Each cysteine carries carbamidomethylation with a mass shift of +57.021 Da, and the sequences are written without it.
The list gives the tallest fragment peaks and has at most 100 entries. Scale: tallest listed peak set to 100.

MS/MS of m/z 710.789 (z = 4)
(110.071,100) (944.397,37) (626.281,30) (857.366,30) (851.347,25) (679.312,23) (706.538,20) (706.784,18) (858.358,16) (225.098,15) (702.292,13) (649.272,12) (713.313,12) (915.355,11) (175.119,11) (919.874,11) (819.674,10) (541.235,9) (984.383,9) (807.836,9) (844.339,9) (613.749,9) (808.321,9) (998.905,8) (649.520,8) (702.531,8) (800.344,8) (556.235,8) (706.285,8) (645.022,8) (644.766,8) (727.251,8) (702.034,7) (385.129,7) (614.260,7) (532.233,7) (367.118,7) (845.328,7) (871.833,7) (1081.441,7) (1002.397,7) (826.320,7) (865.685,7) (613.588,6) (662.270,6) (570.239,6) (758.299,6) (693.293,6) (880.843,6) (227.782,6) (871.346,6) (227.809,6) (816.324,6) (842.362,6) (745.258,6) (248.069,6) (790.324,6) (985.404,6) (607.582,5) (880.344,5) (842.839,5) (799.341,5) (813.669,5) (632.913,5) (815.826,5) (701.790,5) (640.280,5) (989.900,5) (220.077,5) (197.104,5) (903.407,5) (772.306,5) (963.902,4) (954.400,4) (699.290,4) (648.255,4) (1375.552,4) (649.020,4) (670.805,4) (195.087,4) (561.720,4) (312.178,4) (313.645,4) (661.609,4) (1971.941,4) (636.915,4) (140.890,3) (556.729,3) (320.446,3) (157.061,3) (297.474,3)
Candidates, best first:
- CSHSDASVASHSSTESEHSGSSPGCHR [very strong]
Chemical formula: C108H166N40O47S2
Monoisotopic mass: 2839.1270 Da
Matched intensity: 68%
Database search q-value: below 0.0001
Protein match: Dynamin-binding protein (Dnmbp, Q6TXD4)
Position in protein: 1353-1379
Organism: Mus musculus
Neutral mass: 2839.127 Da
Peak annotations: 110.071 (H immonium), 175.119 (y1), 197.104 (int(SH-CO)), 220.077 (a2), 225.098 (int(SH)), 248.069 (b2), 312.178 (y2), 313.645 (y5²⁺), 367.118 (b3-H2O), 385.129 (b3), 532.233 (y10-H2O²⁺), 541.235 (y10²⁺), 570.239 (b11²⁺), 613.588 (y17³⁺), 613.749 (b12²⁺), 626.281 (y5), 632.913 (b18³⁺), 648.255 (b13-H2O²⁺), 649.020 (y25⁴⁺), 649.272 (y12²⁺), 699.290 (y20³⁺), 706.285 (parent-H2O⁴⁺), 706.538 (parent-NH3⁴⁺), 706.784 (parent-NH3⁴⁺+i), 713.313 (y6), 727.251 (b7-H2O), 745.258 (b7), 772.306 (b15²⁺), 790.324 (b24³⁺), 800.344 (y7), 807.836 (y15²⁺), 815.826 (b16²⁺), 816.324 (b16²⁺+i), 826.320 (b8-H2O), 842.839 (y16-NH3²⁺), 844.339 (b8), 851.347 (y16²⁺), 857.366 (y8), 871.346 (b17-H2O²⁺), 880.344 (b17²⁺), 880.843 (b17²⁺+i), 915.355 (b9), 919.874 (y17²⁺), 944.397 (y9), 954.400 (y18-H2O²⁺), 984.383 (b10-H2O), 989.900 (y19-H2O²⁺), 998.905 (y19²⁺), 1002.397 (b10), 1081.441 (y10)

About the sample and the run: Species: Mus musculus. Enzyme: trypsin. The measurements used Orbitrap Exploris 480 as the mass spectrometer and HCD for fragmentation.